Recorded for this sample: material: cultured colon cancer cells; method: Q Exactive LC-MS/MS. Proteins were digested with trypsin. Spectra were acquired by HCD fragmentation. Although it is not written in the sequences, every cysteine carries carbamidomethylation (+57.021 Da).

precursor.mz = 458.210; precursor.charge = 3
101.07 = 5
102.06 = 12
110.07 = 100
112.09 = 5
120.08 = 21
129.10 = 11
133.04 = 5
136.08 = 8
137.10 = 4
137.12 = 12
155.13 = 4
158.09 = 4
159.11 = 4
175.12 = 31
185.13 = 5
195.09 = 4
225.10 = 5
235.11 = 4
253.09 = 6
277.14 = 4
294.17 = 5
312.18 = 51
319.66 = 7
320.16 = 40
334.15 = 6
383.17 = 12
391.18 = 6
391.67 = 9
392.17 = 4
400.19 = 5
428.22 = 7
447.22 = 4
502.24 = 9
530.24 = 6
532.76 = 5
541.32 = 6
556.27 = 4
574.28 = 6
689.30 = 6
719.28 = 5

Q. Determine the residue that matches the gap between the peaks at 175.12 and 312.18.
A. A residue mass of 137.06, that of histidine (H), matches the observed gap of 137.06.

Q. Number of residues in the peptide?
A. Length: 10 residues.

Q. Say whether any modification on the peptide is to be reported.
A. Nope.

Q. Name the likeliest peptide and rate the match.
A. QDRFHDFDHR
How sure: secure

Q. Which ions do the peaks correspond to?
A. 110.07 is imm. H, 312.18 is y2, 175.12 is y1, 120.08 is imm. F, 383.17 is b3-17, 391.67 is b6-17^2, 253.09 is int. HD, 689.30 is y5, 574.28 is y4, 530.24 is b4-17, 391.18 is b6-18^2, 334.15 is b5-17^2, 112.09 is imm. R-17, 294.17 is y2-18, 225.10 is int. HD-28, 400.19 is b3, 101.07 is a1, 158.09 is y1-17, 556.27 is y4-18

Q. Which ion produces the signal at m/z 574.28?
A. m/z 574.28 is labelled y4, which refers to the last 4 residues (FDHR), charge 1+.

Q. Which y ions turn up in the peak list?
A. y1, y2, y4 and y5.